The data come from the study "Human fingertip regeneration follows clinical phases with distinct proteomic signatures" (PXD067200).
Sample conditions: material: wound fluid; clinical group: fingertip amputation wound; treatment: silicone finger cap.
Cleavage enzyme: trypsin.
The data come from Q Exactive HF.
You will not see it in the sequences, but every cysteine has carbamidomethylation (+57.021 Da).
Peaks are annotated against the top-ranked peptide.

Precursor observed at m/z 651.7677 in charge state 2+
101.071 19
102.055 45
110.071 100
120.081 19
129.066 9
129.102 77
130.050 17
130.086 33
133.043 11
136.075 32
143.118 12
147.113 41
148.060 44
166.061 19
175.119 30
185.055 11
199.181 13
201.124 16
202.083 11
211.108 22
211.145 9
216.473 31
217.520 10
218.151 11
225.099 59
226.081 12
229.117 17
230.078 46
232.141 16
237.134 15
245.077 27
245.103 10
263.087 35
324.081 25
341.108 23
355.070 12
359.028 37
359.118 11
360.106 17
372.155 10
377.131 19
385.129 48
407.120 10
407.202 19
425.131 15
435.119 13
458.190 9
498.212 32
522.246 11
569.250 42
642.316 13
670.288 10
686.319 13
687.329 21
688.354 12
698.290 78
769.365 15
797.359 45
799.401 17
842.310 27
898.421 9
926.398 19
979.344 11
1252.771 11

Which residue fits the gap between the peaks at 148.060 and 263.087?
Subtraction gives 115.027, which matches the residue mass of aspartate (D) (115.027).

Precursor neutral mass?
A neutral mass of 1301.521 Da follows from (m/z − 1.00728) × 2.

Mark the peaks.
110.071 (Imm-H) | 698.290 (b6) | 225.099 (b2) | 385.129 (b3) | 797.359 (b7) | 102.055 (Imm-E) | 148.060 (y1) | 569.250 (b5) | 263.087 (y2) | 498.212 (b4) | 245.077 (y2-H2O) | 926.398 (b8) | 377.131 (y3) | 130.050 (y1-H2O) | 360.106 (y3-NH3) | 769.365 (a7) | 133.043 (Imm-C(cam)) | 359.118 (y3-H2O) | 458.190 (int. VEND)

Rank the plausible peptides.
SHCIAEVENDE, probability 0.99

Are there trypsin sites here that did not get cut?
No missed cleavages.

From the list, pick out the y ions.
y1, y2 and y3.

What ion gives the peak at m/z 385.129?
Ion: b3. m/z: 385.129. Corresponds to the first 3 residues (SHC), charge 1+.